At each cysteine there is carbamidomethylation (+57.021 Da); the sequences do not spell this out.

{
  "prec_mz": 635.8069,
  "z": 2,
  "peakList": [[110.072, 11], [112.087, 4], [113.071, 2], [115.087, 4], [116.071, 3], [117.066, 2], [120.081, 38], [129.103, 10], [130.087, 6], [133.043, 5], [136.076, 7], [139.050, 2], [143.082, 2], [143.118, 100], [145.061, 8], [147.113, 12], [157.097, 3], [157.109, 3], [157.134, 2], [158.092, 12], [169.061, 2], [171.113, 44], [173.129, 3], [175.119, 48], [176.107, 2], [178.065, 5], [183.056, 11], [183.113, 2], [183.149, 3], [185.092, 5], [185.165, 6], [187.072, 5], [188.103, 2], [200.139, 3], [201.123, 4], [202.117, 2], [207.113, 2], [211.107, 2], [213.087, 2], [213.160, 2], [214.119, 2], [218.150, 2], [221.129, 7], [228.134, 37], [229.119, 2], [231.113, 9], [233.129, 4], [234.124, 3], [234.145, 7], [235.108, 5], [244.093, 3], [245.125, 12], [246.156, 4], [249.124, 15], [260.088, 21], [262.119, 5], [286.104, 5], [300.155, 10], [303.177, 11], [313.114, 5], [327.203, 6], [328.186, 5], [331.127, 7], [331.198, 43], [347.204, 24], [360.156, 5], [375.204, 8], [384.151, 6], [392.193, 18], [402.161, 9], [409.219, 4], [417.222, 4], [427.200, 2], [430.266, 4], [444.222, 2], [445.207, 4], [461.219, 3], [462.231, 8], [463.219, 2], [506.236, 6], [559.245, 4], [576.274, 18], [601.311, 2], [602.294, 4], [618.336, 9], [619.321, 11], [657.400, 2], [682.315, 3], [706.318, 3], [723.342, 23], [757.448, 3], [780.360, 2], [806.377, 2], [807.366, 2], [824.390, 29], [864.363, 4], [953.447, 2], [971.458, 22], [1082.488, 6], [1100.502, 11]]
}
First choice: GIEFTFNDTAR
Conf.: 99%
Mods: none
Chemical formula: C56H83N15O19
Precursor mass error: +0.2 ppm
Termini: one end was not made by the enzyme
Stretches of unproven order: G1-I2
Annotated peaks:
* 112.087 = imm R-NH3
* 120.081 = imm F
* 143.118 = a2+
* 157.109 = y1-H2O+
* 158.092 = y1-NH3+
* 171.113 = b2+
* 175.119 = y1+
* 221.129 = FT-CO internal
* 231.113 = FT-H2O internal
* 234.124 = FN-CO internal
* 246.156 = y2+
* 249.124 = FT internal
* 262.119 = FN internal
* 300.155 = b3+
* 313.114 = NDT-H2O internal
* 331.127 = NDT internal
* 347.204 = y3+
* 402.161 = NDTA internal
* 444.222 = y4-H2O+
* 445.207 = y4-NH3+
* 462.231 = y4+
* 559.245 = y5-NH3+
* 576.274 = y5+
* 706.318 = y6-NH3+
* 723.342 = y6+
* 806.377 = y7-H2O+
* 807.366 = y7-NH3+
* 824.390 = y7+
* 953.447 = y8-H2O+
* 971.458 = y8+
* 1082.488 = y9-H2O+
* 1100.502 = y9+

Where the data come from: The study covers Spodoptera frugiperda and Trichoplusia ni. Protease for the digest: trypsin. Charge deconvolution was applied to those fragments whose charge was readable.